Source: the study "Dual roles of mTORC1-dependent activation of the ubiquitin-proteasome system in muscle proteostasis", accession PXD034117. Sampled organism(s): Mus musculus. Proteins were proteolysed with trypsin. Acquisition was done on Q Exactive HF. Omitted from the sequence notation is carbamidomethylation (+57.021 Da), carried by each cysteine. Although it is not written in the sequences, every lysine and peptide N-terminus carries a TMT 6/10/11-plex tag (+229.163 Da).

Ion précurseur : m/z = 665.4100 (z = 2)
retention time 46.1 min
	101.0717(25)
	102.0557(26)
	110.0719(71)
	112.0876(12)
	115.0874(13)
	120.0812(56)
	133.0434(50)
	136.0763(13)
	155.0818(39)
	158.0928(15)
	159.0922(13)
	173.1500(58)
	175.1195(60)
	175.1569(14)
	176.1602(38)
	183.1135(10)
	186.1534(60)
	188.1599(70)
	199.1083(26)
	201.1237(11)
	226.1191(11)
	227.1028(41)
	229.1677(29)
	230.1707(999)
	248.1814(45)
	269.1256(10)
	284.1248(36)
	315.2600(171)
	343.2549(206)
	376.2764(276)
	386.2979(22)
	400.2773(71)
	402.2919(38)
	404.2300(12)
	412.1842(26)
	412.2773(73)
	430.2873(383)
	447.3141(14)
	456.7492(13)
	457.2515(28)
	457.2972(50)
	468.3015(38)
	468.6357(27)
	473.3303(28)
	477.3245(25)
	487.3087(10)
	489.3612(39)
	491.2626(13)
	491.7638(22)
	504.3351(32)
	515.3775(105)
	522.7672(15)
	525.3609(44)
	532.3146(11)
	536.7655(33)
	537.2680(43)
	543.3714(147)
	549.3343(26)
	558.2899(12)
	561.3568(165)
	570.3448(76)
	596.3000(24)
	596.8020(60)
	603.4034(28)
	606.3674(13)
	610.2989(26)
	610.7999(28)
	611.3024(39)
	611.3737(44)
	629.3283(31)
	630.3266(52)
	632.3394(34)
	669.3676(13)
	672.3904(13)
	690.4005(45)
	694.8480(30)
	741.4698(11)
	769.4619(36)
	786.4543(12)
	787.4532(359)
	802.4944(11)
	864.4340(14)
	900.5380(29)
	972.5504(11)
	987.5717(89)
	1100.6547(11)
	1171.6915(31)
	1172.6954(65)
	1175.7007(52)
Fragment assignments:
| m/z | ion |
|---|---|
| 101.0717 | immonium Q |
| 102.0557 | immonium E |
| 183.1135 | internal-SL-H2O |
| 199.1083 | internal-PE-CO |
| 201.1237 | internal-SL |
| 227.1028 | internal-PE |
| 230.1707 | whole tag |
| 284.1248 | internal-PEG |
| 315.2600 | a1 |
| 343.2549 | b1 |
| 376.2764 | y1 |
| 402.2919 | a2 |
| 412.1842 | internal-PEGQ |
| 412.2773 | b2-H2O |
| 430.2873 | b2 |
| 487.3087 | y2-NH3 |
| 504.3351 | y2 |
| 515.3775 | a3 |
| 525.3609 | b3-H2O |
| 543.3714 | b3 |
| 561.3568 | y3 |
| 672.3904 | y4-H2O |
| 690.4005 | y4 |
| 741.4698 | a5 |
| 769.4619 | b5 |
| 787.4532 | y5 |
| 900.5380 | y6 |
| 987.5717 | y7 |
First choice: ISLPEGQK
Confidence in the match: 0.90
Calculated mass: 1328.8069 Da | Precursor mass error: -1.1 ppm | Explained intensity: 64% | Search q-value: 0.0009 | From protein: Threonine--tRNA ligase, mitochondrial (Tars2, Q3UQ84) | Residues the ladder does not order: none